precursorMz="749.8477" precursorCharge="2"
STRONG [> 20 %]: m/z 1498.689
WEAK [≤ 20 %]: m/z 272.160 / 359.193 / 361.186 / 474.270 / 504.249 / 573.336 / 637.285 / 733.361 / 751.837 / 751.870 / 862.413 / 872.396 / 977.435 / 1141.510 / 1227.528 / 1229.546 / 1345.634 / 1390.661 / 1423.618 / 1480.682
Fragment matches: 272.160: b2; 359.193: b3; 361.186: y3; 474.270: y4; 504.249: b4-H2O; 573.336: y5; 637.285: b5; 733.361: y6; 862.413: y7; 977.435: y8; 1227.528: y10; 1498.689: precursor
Top hit: GK(+86.04)SYDEC(+57.02)VLEGR
Reliability: 90%
Formula: C62H99N17O24S
Mass error: +2.6 ppm
Explained intensity: 88%
Protein match: Cation-independent mannose-6-phosphate receptor (Igf2r, Q07113)

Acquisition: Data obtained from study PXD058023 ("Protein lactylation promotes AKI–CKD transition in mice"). The sample was taken from Mus musculus. Conditions of this sample: material: kidney. The digestion used trypsin. The measurements were made on timsTOF Pro. These are deconvoluted peaks, so an ion of higher charge, the precursor included, can appear at its 1+ m/z.